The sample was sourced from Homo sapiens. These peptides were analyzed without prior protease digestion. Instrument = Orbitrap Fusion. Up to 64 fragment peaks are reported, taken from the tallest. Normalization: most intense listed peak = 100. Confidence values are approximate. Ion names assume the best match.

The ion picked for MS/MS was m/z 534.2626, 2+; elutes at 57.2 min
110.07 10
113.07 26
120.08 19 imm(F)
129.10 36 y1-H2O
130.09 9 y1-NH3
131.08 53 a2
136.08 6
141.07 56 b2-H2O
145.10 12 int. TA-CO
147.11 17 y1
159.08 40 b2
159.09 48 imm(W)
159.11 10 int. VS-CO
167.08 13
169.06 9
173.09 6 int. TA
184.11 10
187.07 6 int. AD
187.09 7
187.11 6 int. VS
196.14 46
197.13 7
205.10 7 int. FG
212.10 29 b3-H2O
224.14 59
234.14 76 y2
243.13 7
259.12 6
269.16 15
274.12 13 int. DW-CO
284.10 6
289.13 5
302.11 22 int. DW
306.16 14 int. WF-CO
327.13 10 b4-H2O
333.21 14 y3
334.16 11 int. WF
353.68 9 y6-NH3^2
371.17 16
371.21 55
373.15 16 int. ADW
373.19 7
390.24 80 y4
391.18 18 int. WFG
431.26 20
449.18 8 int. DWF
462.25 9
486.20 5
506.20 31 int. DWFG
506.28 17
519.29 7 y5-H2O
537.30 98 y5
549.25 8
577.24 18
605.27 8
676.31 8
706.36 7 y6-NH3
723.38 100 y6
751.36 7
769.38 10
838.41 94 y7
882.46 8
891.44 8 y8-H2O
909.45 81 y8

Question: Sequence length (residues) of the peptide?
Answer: Residue count: 10.

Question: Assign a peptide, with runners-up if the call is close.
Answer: {"GTADWFGVSK": "almost certain"}

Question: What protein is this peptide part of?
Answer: Inactive rhomboid protein 1 (RHBDF1, Q96CC6), residues 84 to 93.

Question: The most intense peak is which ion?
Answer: The identity of the m/z 723.38 peak is y6: the last 6 residues (WFGVSK), charge 1+.